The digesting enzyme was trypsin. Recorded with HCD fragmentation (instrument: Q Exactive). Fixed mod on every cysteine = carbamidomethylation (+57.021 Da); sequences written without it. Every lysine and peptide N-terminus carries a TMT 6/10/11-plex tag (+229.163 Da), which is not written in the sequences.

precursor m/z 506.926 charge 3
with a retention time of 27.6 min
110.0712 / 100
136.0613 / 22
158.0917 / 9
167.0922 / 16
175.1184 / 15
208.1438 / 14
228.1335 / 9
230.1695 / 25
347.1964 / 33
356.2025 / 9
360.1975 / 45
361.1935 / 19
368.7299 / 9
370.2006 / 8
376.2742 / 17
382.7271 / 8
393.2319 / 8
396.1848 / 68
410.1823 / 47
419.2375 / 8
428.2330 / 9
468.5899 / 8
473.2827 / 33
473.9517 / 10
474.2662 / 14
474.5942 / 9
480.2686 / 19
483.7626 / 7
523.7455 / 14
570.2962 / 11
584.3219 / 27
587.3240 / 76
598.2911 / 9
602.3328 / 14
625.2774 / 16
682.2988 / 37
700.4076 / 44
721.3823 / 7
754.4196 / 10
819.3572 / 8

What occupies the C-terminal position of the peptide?
Arginine, i.e. R.

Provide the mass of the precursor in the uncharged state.
Evaluating 3 × (m/z − 1.00728) gives 1517.756 Da.

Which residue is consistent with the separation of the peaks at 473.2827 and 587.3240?
Peak-to-peak difference 114.0413; matches asparagine (N), residue mass 114.0429.

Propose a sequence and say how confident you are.
S[Phospho]EVGHLNIGAGR - near certain

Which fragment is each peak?
imm(H) = 110.07, y1-NH3 = 158.09, y1 = 175.12, internal-LN = 228.13, tag ion = 230.17, y4 = 360.20, b5-H3PO4++ = 361.19, b5++ = 410.18, y8++ = 419.24, b2-H3PO4 = 428.23, y5 = 473.28, p-H3PO4+++ = 474.27, b7++ = 523.75, y6-NH3 = 570.30, b4-H3PO4 = 584.32, y6 = 587.32, b3 = 625.28, b4 = 682.30, y7 = 700.41, b5-H3PO4 = 721.38, b5 = 819.36

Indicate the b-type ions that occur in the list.
b3, b4, b5 and b7.

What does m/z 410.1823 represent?
Peak m/z 410.1823 -> b5++: the first 5 residues (SEVGH), charge 2+.

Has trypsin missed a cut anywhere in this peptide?
It has none.

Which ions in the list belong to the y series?
y1, y4, y5, y6, y7 and y8.